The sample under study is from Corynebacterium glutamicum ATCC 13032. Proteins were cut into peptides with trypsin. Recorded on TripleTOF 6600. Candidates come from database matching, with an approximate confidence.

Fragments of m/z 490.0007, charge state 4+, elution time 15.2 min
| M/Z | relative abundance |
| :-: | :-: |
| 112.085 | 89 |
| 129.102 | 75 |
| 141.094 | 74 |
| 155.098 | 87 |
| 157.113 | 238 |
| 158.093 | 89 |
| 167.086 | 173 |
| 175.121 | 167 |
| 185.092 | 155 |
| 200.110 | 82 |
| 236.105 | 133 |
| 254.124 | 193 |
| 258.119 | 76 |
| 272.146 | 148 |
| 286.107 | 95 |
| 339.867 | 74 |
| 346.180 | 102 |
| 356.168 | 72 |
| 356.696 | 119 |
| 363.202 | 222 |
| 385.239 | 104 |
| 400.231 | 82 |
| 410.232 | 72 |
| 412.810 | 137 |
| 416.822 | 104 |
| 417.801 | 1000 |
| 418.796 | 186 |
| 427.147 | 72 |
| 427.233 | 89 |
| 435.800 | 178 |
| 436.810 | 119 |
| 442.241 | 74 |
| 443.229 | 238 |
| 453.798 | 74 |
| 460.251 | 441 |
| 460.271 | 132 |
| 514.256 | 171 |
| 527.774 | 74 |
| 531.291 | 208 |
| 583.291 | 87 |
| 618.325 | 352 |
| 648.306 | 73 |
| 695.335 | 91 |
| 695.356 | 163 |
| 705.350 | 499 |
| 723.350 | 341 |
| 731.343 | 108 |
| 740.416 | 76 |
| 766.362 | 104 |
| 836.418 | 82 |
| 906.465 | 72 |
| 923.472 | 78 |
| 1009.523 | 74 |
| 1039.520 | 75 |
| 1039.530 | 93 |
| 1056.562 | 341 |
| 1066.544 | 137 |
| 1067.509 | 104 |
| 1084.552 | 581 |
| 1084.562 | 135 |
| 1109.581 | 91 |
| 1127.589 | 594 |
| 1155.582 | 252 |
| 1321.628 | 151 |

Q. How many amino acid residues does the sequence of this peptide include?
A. Residue count: 19.

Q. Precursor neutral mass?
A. 1955.974 Da, from (m/z − 1.00728) × 4.

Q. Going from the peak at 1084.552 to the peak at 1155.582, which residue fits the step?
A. Difference 71.030, in line with alanine (A) (residue mass 71.037).

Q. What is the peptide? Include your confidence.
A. RNRPSELSSGAPSSAPSTR
Match confidence: very strong
Also possible: none close

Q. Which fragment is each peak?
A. y1-NH3 (158.09); y1 (175.12); int. PS (185.09); b2-NH3 (254.12); y3 (363.20); b3-NH3 (410.23); b7(2+) (427.23); y4-H2O (442.24); y4-NH3 (443.23); y4 (460.25); y5-NH3 (514.26); y5 (531.29); y6 (618.33); y7 (705.35); b6-NH3 (723.35); b8-NH3 (923.47); b9-H2O (1009.52); a10 (1056.56); b10-H2O (1066.54); b10-NH3 (1067.51); b10 (1084.55); a11 (1127.59); b11 (1155.58)

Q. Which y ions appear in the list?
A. y1, y3, y4, y5, y6 and y7.

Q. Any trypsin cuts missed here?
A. The missed-cleavage count is 1, with no cut after R1.